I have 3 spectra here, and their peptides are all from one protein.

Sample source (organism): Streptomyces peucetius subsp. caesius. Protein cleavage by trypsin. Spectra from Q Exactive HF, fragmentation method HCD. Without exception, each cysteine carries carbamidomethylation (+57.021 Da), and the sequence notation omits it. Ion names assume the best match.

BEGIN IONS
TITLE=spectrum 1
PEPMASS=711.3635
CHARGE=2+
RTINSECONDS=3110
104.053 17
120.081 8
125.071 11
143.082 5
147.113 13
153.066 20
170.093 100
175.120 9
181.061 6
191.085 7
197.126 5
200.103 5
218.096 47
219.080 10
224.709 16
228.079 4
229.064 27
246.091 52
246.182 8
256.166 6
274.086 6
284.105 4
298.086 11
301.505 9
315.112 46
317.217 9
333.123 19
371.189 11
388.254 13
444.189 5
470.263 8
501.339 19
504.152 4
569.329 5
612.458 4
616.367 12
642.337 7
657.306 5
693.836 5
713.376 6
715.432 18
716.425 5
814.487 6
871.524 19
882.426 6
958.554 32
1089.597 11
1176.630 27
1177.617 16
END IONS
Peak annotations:
m/z 147.113: y1
m/z 246.182: y2
m/z 317.217: y3
m/z 388.254: y4
m/z 501.339: y5
m/z 616.367: y6
m/z 715.432: y7
m/z 871.524: y9
m/z 958.554: y10
m/z 1089.597: y11
m/z 1176.630: y12
m/z 246.091: b2
m/z 333.123: b3
m/z 228.079: b2-H2O
m/z 229.064: b2-NH3
m/z 315.112: b3-H2O
m/z 218.096: a2
m/z 143.082: internal AA
m/z 191.085: internal MS-CO
m/z 219.080: internal MS
m/z 256.166: internal GVV
m/z 371.189: internal GVVD
m/z 104.053: imm M
Sequences that fit:
1. NMSMSGVVDLAAVK, probability 99%

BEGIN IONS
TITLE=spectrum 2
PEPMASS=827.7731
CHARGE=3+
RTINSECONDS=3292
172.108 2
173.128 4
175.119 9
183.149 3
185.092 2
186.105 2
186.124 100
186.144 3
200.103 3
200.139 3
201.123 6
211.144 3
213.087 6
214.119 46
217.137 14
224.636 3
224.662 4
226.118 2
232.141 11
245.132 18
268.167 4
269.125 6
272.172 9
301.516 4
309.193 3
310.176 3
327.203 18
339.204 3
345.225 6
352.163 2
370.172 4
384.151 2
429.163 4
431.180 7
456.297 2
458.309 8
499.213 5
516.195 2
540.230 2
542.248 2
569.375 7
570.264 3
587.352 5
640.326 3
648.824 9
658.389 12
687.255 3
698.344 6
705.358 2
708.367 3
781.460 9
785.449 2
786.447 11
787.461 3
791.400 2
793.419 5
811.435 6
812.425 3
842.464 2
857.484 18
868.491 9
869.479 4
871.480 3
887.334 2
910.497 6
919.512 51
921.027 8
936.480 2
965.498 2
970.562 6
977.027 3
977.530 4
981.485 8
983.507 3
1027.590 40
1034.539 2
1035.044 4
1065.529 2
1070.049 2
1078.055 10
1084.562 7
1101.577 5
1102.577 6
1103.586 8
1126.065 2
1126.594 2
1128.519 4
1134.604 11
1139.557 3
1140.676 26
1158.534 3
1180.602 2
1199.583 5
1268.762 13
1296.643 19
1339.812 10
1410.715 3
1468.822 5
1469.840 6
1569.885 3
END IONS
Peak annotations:
m/z 175.119: y1
m/z 232.141: y2
m/z 345.225: y3
m/z 458.309: y4
m/z 587.352: y5
m/z 658.389: y6
m/z 786.447: y7
m/z 857.484: y8
m/z 970.562: y9
m/z 1027.590: y10
m/z 1140.676: y11
m/z 1268.762: y12
m/z 1339.812: y13
m/z 1569.885: y15
m/z 785.449: y15++
m/z 919.512: y18++
m/z 977.027: y19++
m/z 1034.539: y20++
m/z 1078.055: y21++
m/z 1134.604: y22++
m/z 214.119: b2
m/z 327.203: b3
m/z 309.193: b3-H2O
m/z 310.176: b3-NH3
m/z 186.124: a2
m/z 172.108: internal AQ-CO
m/z 173.128: internal LS-CO
m/z 185.092: internal DP-CO
m/z 200.103: internal AQ
m/z 200.139: internal AK
m/z 201.123: internal LS
m/z 213.087: internal DP
m/z 269.125: internal PGN
m/z 370.172: internal PGNT
m/z 384.151: internal DPGN
m/z 431.180: internal LSDD
m/z 499.213: internal PGNTE
m/z 977.530: y19++ isotope
m/z 1035.044: y20++ isotope
Sequences that fit:
1. NVLSDDPGNTEAKLGLAQAELLGR, probability 99%

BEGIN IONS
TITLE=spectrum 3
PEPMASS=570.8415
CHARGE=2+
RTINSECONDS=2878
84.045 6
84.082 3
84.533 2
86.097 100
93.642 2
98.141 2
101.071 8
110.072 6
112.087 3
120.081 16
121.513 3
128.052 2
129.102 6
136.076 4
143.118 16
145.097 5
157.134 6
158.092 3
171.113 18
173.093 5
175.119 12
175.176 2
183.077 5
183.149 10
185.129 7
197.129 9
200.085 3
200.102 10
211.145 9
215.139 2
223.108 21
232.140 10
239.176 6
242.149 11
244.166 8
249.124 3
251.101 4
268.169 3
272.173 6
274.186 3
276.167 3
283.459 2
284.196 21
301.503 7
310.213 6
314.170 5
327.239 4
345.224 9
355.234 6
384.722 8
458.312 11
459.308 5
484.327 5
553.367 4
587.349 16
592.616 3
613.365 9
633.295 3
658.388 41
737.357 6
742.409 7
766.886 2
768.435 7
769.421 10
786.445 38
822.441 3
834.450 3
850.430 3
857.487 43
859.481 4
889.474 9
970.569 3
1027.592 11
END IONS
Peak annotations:
m/z 175.119: y1
m/z 232.140: y2
m/z 345.224: y3
m/z 458.312: y4
m/z 587.349: y5
m/z 658.388: y6
m/z 786.445: y7
m/z 857.487: y8
m/z 970.569: y9
m/z 1027.592: y10
m/z 171.113: b2
m/z 284.196: b3
m/z 355.234: b4
m/z 158.092: y1-NH3
m/z 768.435: y7-H2O
m/z 769.421: y7-NH3
m/z 384.722: y7-H2O++
m/z 143.118: a2
m/z 327.239: a4
m/z 157.134: internal LA-CO
m/z 185.129: internal LA
m/z 200.102: internal AQ
m/z 242.149: internal GLA
m/z 314.170: internal AEL
m/z 84.045: imm E-H2O
m/z 86.097: imm L/I
m/z 101.071: imm Q
m/z 112.087: imm R-NH3
Sequences that fit:
1. LGLAQAELLGR, probability 99%

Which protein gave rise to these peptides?
Tetratricopeptide repeat protein (OGH68_25280, A0ABY6IBT1).

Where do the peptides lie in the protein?
NMSMSGVVDLAAVK (5-18), NVLSDDPGNTEAKLGLAQAELLGR (211-234), LGLAQAELLGR (224-234).

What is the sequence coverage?
The peptides include 38 of the 322 residues of the protein (12%).